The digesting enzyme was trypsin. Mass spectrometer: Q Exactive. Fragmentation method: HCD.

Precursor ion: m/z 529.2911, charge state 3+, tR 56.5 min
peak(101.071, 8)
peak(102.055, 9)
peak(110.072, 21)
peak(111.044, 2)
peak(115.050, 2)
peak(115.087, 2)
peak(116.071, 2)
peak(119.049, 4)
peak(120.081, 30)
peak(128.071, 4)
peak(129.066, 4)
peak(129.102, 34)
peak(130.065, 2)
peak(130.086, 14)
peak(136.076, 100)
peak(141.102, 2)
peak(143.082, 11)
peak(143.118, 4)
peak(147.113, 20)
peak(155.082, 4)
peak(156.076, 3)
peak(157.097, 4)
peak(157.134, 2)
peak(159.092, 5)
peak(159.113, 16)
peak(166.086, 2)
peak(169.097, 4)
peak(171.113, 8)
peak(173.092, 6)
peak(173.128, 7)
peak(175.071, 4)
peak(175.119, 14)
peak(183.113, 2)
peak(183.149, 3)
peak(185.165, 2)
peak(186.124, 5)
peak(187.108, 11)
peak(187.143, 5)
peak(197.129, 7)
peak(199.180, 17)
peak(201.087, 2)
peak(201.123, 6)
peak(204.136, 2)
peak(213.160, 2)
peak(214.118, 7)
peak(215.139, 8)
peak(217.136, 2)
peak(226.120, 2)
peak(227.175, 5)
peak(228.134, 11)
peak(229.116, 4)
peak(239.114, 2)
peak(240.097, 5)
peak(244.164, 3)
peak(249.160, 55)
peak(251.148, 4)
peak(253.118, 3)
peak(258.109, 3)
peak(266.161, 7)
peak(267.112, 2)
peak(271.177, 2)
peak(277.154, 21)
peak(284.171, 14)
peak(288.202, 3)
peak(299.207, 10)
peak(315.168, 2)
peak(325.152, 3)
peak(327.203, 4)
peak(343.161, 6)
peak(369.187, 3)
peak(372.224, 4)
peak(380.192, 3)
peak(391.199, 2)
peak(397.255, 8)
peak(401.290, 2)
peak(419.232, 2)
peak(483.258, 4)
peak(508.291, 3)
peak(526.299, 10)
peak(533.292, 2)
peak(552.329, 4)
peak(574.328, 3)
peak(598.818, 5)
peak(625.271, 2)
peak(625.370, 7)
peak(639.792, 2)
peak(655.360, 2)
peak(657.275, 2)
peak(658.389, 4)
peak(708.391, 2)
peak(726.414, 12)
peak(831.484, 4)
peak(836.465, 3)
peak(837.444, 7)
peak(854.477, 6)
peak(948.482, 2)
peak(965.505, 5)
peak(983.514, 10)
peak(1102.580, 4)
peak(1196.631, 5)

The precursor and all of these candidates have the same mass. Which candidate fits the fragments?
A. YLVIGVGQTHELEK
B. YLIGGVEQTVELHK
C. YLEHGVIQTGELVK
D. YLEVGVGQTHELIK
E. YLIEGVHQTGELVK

B
Matches (b and y ions) = 3 for A, 12 for B, 3 for C, 4 for D and 5 for E.

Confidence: confident
Fragment annotation: {"Q immonium": 101.071, "E immonium": 102.055, "H immonium": 110.072, "int GG": 115.050, "y1-H2O+": 129.102, "y1-NH3+": 130.086, "Y immonium": 136.076, "int IG-CO": 143.118, "y1+": 147.113, "int GV": 157.097, "int IG": 171.113, "int TV-CO": 173.128, "int TV-H2O": 183.113, "int LI-CO": 199.180, "int TV": 201.123, "int GGV": 214.118, "int LI": 227.175, "int IGG": 228.134, "int EQ-H2O": 240.097, "a2+": 249.160, "int LH": 251.148, "int EQ": 258.109, "y2-H2O+": 266.161, "b2+": 277.154, "y2+": 284.171, "int IGGV": 327.203, "int GGVE": 343.161, "b3-H2O+": 372.224, "int ELH": 380.192, "y3+": 397.255, "y8-H2O++": 483.258, "y4-H2O+": 508.291, "y4+": 526.299, "y11++": 598.818, "y5+": 625.370, "y12++": 655.360, "y6+": 726.414, "y7-H2O+": 836.465, "y7-NH3+": 837.444, "y7+": 854.477, "y8-H2O+": 965.505, "y8+": 983.514, "y11+": 1196.631}